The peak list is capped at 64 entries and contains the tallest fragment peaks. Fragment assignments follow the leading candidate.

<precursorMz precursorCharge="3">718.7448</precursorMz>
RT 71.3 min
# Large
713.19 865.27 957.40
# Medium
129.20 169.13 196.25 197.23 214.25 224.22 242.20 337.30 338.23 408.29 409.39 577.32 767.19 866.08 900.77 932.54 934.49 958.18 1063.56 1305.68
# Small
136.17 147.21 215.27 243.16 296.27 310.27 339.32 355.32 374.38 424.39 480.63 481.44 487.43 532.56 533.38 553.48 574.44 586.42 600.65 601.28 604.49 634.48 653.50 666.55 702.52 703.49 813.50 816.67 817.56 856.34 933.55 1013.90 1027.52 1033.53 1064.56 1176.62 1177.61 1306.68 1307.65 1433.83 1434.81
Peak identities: 147.21 is y(1), 374.38 is y(3), 487.43 is y(4), 574.44 is y(5), 702.52 is y(6), 817.56 is y(7), 409.39 is y(7)^2, 932.54 is y(8), 1063.56 is y(9), 532.56 is y(9)^2, 1176.62 is y(10), 1305.68 is y(11), 653.50 is y(11)^2, 1433.83 is y(12), 767.19 is y(13)^2, 816.67 is y(14)^2, 865.27 is y(15)^2, 577.32 is y(15)^3, 900.77 is y(16)^2, 957.40 is y(17)^2, 1013.90 is y(18)^2, 242.20 is b(2), 355.32 is b(3), 129.20 is y(1)-18, 224.22 is b(2)-18, 337.30 is b(3)-18, 338.23 is b(3)-17, 408.29 is b(4)-18, 604.49 is b(6)-18, 703.49 is b(7)-18, 214.25 is a(2), 713.19 is precursor-18^3, 933.55 is y(8)+i, 1064.56 is y(9)+i, 1177.61 is y(10)+i, 1306.68 is y(11)+i
Match: QILAPVVKEIMDDKSLNIK (near certain)
Modifications: none
Formula: C96H168N24O29S
Monoisotopic mass: 2153.2130 Da
Error: -0.2 ppm
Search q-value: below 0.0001
Species: Homo sapiens
Neutral mass: 2153.213 Da
Order taken from the database: N17-I18

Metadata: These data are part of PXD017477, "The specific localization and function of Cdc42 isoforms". organism=Homo sapiens. Experimental condition: strain: HEK; material: cell lysate; extract: GFP-Trap immunoprecipitation, on-bead trypsin/LysC digest; time: 2 days after transfection. Enzyme: trypsin. The measurements used Orbitrap Fusion as the mass spectrometer and HCD for fragmentation. The fragment scans are low resolution (about ±0.5 m/z).